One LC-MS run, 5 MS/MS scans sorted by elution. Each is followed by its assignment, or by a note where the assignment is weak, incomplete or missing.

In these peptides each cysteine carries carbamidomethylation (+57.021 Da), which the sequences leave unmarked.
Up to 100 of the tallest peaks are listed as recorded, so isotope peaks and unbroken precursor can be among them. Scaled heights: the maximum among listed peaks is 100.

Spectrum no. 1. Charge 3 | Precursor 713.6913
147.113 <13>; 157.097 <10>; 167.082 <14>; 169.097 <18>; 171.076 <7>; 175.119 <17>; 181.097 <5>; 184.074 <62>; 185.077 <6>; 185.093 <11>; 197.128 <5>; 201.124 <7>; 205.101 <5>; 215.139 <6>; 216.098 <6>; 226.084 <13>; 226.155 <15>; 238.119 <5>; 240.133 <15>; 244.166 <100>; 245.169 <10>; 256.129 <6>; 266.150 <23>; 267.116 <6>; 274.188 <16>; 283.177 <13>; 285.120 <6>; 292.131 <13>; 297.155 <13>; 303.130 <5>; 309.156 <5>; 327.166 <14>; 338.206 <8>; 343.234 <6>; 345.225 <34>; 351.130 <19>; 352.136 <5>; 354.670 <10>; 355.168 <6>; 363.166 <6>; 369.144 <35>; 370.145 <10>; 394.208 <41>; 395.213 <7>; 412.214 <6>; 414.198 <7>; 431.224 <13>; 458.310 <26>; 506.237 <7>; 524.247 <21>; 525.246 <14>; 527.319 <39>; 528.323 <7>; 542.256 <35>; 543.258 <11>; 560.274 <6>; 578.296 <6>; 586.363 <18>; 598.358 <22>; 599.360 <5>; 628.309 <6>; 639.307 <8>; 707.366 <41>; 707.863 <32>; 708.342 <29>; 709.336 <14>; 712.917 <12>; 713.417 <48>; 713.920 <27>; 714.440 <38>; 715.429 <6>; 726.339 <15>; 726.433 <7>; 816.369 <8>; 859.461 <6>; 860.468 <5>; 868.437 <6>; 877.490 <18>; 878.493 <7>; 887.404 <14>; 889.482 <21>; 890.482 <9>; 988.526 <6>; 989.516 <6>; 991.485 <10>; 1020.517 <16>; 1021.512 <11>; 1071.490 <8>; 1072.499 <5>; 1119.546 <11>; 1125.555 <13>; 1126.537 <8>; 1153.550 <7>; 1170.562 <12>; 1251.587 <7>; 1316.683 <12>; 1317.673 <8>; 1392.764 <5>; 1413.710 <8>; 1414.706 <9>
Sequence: PAASSQPSPPAQMYQAPSVPK, confident
Precursor error: +2.5 ppm
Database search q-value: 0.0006
Order not fixed by the main ion series: P1-A2, P10-A11, Y14-Q15, P17-S18
Peak labels:
y1+: 147.113
y2+: 244.166
y3+: 343.234
y5+: 527.319
y6+: 598.358
y8+: 889.482
y9+: 1020.517
y12+: 1316.683
y13+: 1413.710
y13++: 707.366
b2+: 169.097
b3+: 240.133
b4+: 327.166
b5+: 414.198
b6+: 542.256
b7+: 639.307
b8+: 726.339
b11+: 991.485
b12+: 1119.546
y2-H2O+: 226.155
b4-H2O+: 309.156
b6-H2O+: 524.247
b8-H2O+: 708.342
int(APS-H2O): 238.119
int(APS): 256.129
int(PPA): 266.150
int(SSQ-H2O): 285.120
int(PAQ): 297.155
int(SSQ): 303.130
int(YQA): 363.166
int(PPAQ): 394.208
int(PPAQM): 525.246
int(PSPPAQ): 578.296
y2+ isotope: 245.169
int(PPAQ) isotope: 395.213
y5+ isotope: 528.323
b6+ isotope: 543.258
y6+ isotope: 599.360
y13++ isotope: 707.863
y8+ isotope: 890.482
y9+ isotope: 1021.512
y13+ isotope: 1414.706

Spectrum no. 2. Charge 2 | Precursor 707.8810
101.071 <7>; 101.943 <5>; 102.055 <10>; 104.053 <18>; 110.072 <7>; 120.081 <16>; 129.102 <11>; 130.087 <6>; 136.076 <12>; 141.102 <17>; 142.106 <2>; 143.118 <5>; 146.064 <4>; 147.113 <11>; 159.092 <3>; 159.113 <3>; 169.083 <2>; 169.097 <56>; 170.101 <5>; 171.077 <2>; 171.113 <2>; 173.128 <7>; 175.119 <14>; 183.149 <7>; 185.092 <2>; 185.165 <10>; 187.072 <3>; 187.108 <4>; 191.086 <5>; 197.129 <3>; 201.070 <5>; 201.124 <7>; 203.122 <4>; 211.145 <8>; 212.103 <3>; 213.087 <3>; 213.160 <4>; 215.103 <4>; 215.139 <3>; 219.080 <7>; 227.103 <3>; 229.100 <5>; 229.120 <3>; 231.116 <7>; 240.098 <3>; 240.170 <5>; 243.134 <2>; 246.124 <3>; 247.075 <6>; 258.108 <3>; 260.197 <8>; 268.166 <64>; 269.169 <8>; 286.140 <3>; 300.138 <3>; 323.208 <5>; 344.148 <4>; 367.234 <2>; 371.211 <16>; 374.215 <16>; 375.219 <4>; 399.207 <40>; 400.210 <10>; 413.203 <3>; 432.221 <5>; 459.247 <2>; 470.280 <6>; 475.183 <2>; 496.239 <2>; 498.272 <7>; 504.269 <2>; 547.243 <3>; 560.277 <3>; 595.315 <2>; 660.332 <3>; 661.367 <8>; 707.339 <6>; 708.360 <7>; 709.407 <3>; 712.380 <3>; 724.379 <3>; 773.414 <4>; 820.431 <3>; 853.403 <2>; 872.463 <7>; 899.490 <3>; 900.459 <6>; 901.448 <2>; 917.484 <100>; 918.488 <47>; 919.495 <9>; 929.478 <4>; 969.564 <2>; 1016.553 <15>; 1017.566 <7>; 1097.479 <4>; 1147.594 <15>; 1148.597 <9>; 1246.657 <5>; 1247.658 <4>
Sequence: PAVMVPLFADQAR, confident
Precursor error: +2.5 ppm
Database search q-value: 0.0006
Order not fixed by the main ion series: P1-A2, L7-F8, A9-D10, Q11-A12
Peak labels:
y1+: 175.119
y3+: 374.215
y5+: 560.277
y7+: 820.431
y8+: 917.484
y8++: 459.247
y9+: 1016.553
y10+: 1147.594
y11+: 1246.657
b2+: 169.097
b3+: 268.166
b4+: 399.207
b5+: 498.272
y8-NH3+: 900.459
a2+: 141.102
a3+: 240.170
a4+: 371.211
a5+: 470.280
int(AV-CO): 143.118
int(AV): 171.113
int(PL-CO): 183.149
int(AD): 187.072
int(VP): 197.129
int(VM-CO): 203.122
int(PL): 211.145
int(VM): 231.116
imm Q: 101.071
imm M: 104.053
imm F: 120.081
a2+ isotope: 142.106
b2+ isotope: 170.101
b3+ isotope: 269.169
y3+ isotope: 375.219
b4+ isotope: 400.210
y8+ isotope: 918.488
y8+ 2nd isotope: 919.495
y9+ isotope: 1017.566
y10+ isotope: 1148.597
y11+ isotope: 1247.658

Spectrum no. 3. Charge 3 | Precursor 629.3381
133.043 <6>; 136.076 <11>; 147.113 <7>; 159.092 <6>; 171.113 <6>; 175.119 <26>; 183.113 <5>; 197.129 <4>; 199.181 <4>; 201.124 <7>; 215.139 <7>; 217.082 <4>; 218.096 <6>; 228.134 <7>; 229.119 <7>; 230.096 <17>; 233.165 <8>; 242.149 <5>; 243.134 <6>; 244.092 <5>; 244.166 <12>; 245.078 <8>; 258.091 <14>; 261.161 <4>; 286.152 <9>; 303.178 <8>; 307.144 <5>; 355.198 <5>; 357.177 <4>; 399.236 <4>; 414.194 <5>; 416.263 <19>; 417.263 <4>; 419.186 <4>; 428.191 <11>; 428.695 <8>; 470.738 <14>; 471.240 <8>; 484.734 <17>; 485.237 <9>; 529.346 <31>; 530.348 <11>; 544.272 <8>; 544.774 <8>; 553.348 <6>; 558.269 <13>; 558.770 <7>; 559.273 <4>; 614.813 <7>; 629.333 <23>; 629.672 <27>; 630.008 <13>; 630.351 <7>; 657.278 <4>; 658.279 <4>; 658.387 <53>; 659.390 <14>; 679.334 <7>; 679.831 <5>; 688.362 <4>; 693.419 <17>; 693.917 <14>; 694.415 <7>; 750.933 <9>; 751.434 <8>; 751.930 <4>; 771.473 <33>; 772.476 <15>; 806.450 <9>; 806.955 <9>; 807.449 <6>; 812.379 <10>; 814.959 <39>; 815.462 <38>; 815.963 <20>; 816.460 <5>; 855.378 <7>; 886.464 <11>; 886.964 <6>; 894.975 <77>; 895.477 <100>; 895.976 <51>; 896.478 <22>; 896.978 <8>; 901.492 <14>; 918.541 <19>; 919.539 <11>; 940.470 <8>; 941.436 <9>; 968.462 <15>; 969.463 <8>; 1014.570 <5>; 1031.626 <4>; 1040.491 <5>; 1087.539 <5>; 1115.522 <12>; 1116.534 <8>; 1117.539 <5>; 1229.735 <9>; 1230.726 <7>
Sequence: PCQDRPTLFLEIIQR, confident
Precursor error: +2.4 ppm
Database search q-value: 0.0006
Order not fixed by the main ion series: P6-T7
Peak labels:
y1+: 175.119
y2+: 303.178
y3+: 416.263
y4+: 529.346
y5+: 658.387
y6+: 771.473
y7+: 918.541
y8+: 1031.626
y10+: 1229.735
y11++: 693.419
y12++: 750.933
y13++: 814.959
y14++: 894.975
b2+: 258.091
b5+: 657.278
b7+: 855.378
b7++: 428.191
b8+: 968.462
b8++: 484.734
b9+: 1115.522
b9++: 558.269
b10++: 614.813
b11++: 679.334
y2-NH3+: 286.152
y3-NH3+: 399.236
y13-NH3++: 806.450
y14-NH3++: 886.464
b7-H2O++: 419.186
a2+: 230.096
a8+: 940.470
a9+: 1087.539
parent+++: 629.333
int(TL-H2O): 197.129
int(TL): 215.139
int(LF-CO): 233.165
int(IQ): 242.149
int(LE): 243.134
int(QD): 244.092
int(LF): 261.161
imm C(cam): 133.043
y3+ isotope: 417.263
b7++ isotope: 428.695
b8++ isotope: 485.237
y4+ isotope: 530.348
b9++ isotope: 558.770
b9++ 2nd isotope: 559.273
parent+++ isotope: 629.672
parent+++ 2nd isotope: 630.008
y5+ isotope: 659.390
b11++ isotope: 679.831
y11++ isotope: 693.917
y11++ 2nd isotope: 694.415
y12++ isotope: 751.434
y12++ 2nd isotope: 751.930
y6+ isotope: 772.476
y13-NH3++ isotope: 806.955
y13++ isotope: 815.462
y13++ 2nd isotope: 815.963
y13++ 3rd isotope: 816.460
y14-NH3++ isotope: 886.964
y14++ isotope: 895.477
y14++ 2nd isotope: 895.976
y14++ 3rd isotope: 896.478
y7+ isotope: 919.539
b8+ isotope: 969.463
b9+ isotope: 1116.534
b9+ 2nd isotope: 1117.539

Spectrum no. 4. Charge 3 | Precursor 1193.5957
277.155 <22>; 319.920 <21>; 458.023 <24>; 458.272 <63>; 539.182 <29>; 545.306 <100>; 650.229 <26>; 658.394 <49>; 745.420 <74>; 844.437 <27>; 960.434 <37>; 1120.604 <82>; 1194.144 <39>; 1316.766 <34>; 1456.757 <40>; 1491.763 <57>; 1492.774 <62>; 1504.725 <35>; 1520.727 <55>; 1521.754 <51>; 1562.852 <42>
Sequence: ENIGLFNGDPNNITLMGQSAGGASVDFLSISPVSR picked at isotope +1, possible
Peak labels:
y4+: 458.272
y5+: 545.306
y6+: 658.394
y7+: 745.420
y10+: 1120.604
y15+: 1491.763
b9+: 960.434
y15+ isotope: 1492.774

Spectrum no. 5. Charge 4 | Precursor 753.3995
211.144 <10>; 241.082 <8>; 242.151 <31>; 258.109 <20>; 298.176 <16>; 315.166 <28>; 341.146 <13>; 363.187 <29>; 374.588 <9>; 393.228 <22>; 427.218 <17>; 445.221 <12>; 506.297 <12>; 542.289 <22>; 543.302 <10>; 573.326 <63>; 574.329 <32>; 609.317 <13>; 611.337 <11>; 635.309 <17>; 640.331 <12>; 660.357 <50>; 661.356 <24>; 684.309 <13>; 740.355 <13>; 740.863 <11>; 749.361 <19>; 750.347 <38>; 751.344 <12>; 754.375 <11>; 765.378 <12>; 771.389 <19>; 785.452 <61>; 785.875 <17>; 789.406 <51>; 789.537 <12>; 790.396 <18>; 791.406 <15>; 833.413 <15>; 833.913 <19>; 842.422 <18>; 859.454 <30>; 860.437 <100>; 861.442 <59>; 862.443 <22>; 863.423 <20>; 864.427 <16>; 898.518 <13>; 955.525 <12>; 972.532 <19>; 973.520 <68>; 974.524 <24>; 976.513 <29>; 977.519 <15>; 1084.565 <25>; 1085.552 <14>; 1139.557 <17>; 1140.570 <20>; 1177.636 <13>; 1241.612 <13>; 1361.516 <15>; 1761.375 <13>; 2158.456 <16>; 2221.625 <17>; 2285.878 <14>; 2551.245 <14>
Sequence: SVQETLYPSEHIADLLIQLAQ[Deamidated]SPLSEK, probable
Precursor error: +4.7 ppm
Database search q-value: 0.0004
Order not fixed by the main ion series: S1-Q3, E4-D14, L16-Q18, P23-L24, S25-K27
Peak labels:
y3+: 363.187
y5+: 573.326
y6+: 660.357
y7+: 789.406
y8+: 860.437
y9+: 973.520
b3+: 315.166
b14++: 785.875
b15++: 842.422
y7-H2O+: 771.389
y10-H2O++: 542.289
b6-H2O+: 640.331
b15-H2O++: 833.413
int(PL): 211.144
int(IQ): 242.151
int(QE): 258.109
int(SPL): 298.176
int(Q[Deamidated]SPL): 427.218
y5+ isotope: 574.329
y6+ isotope: 661.356
b15-H2O++ isotope: 833.913
y8+ isotope: 861.442
y8+ 2nd isotope: 862.443
y9+ isotope: 974.524

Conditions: The peptides come from proteins digested with trypsin. Fragmentation technique: HCD.